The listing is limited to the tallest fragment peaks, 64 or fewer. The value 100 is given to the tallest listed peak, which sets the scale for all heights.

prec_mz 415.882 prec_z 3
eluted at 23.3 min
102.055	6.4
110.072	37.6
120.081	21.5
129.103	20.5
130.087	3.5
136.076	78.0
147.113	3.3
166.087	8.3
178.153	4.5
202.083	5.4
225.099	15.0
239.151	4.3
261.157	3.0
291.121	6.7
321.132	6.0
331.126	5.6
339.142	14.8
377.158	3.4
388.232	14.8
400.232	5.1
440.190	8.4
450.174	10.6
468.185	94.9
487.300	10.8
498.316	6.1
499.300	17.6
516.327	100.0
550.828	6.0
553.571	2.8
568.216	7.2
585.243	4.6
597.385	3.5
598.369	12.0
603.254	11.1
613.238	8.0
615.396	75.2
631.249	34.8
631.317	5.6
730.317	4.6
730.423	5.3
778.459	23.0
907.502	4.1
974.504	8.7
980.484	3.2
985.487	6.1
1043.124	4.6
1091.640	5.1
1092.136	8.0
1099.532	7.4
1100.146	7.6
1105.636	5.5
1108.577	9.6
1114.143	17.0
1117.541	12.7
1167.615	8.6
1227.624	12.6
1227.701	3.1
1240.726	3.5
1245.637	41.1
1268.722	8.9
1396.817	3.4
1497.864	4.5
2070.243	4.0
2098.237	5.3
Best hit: HSNEYVVRNK
ID confidence: 0.99
PTMs: none
Calculated monoisotopic mass: 1244.6262 Da
Intensity explained: 74%
Bonds covered: 8 of 9
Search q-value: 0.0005
Protein: E3 ubiquitin-protein ligase TTC3 (TTC3, P53804)
Location: 1087-1096
Order taken from the database: V7-R8
Assignments:
| m/z | ion |
|---|---|
| 516.327 | y4 |
| 468.185 | b4 |
| 136.076 | immonium Y |
| 615.396 | y5 |
| 1245.637 | p |
| 110.072 | immonium H |
| 631.249 | b5 |
| 778.459 | y6 |
| 129.103 | y1-H2O |
| 499.300 | y4-NH3 |
| 225.099 | b2 |
| 339.142 | b3 |
| 598.369 | y5-NH3 |
| 603.254 | a5 |
| 450.174 | b4-H2O |
| 1108.577 | y9 |
| 440.190 | a4 |
| 613.238 | b5-H2O |
| 1099.532 | b9 |
| 102.055 | immonium E |
| 498.316 | y4-H2O |
| 985.487 | b8 |
| 321.132 | b3-H2O |
| 331.126 | internal SNE |
| 202.083 | internal SN |
| 400.232 | y3-NH3 |
| 730.317 | b6 |
| 907.502 | y7 |
| 130.087 | y1-NH3 |
| 147.113 | y1 |
| 261.157 | y2 |

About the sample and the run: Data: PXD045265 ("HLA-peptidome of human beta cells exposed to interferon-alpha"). Derived from Homo sapiens. Digestion protocol: none (no protease). Recorded on Q Exactive HF.